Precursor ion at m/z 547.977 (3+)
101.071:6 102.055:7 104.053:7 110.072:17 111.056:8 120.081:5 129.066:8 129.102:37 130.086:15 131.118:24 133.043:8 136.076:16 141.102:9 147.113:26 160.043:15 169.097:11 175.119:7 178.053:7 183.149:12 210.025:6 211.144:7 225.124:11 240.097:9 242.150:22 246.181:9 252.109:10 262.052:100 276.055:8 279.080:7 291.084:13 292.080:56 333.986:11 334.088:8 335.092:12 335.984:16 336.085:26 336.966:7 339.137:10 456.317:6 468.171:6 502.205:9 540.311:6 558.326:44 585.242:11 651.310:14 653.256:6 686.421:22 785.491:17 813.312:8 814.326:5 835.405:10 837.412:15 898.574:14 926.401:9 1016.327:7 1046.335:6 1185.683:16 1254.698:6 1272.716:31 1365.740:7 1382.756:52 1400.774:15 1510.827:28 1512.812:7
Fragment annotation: 101.071 -> immonium Q | 102.055 -> immonium E | 129.102 -> y1-H2O | 130.086 -> y1-NH3 | 147.113 -> y1 | 225.124 -> b2-NH3 | 242.150 -> b2 | 246.181 -> y2 | 540.311 -> y6-H2O | 558.326 -> y6 | 686.421 -> y7 | 785.491 -> y8 | 898.574 -> y9 | 1185.683 -> y12 | 1254.698 -> y13-H2O | 1272.716 -> y13 | 1382.756 -> y14-H2O | 1400.774 -> y14 | 1510.827 -> y15-H2O
Putative peptide: LQQSGTELVKPGASVK (near certain)
Formula: C71H124N20O24
Calculated mass: 1640.9097 Da
Intensity explained: 39%
Bonds covered: 9 of 15
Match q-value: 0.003
Precursor neutral mass: 1640.909 Da
Peptide ends: one end was not made by the enzyme

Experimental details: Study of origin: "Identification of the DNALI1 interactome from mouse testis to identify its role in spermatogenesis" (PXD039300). The sample under study is from Mus musculus. Experimental condition: material: testis; genotype: wild type; treatment: anti-DNALI1 immunoprecipitation; extract: anti-DNALI1 immunoprecipitate; method: Orbitrap Fusion HCD DDA. Enzyme: trypsin. These are deconvoluted peaks, so an ion of higher charge, the precursor included, can appear at its 1+ m/z.